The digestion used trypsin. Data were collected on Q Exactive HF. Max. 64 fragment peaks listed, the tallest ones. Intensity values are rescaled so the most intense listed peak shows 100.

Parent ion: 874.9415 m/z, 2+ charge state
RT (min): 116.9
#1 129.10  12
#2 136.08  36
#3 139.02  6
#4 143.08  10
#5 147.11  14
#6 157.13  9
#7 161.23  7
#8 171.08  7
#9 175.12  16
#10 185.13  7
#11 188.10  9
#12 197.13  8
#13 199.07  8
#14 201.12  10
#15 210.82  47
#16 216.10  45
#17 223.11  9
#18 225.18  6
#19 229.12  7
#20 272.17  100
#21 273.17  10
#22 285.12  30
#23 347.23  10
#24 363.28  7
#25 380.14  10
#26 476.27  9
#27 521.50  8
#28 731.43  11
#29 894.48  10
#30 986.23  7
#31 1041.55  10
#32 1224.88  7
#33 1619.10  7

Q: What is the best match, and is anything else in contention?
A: NTSYEIFYAALETVK
Probability correct: 99%
Other possibilities: none in contention

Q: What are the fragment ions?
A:
m/z 129.10: y1-H2O
m/z 136.08: immonium Y
m/z 147.11: y1
m/z 188.10: a2
m/z 199.07: b2-NH3
m/z 216.10: b2
m/z 285.12: b3-H2O
m/z 347.23: y3
m/z 380.14: internal SYE
m/z 476.27: y4
m/z 731.43: y7
m/z 894.48: y8
m/z 1041.55: y9

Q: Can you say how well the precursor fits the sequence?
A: The computed m/z is 874.9407; the error is therefore +0.9 ppm.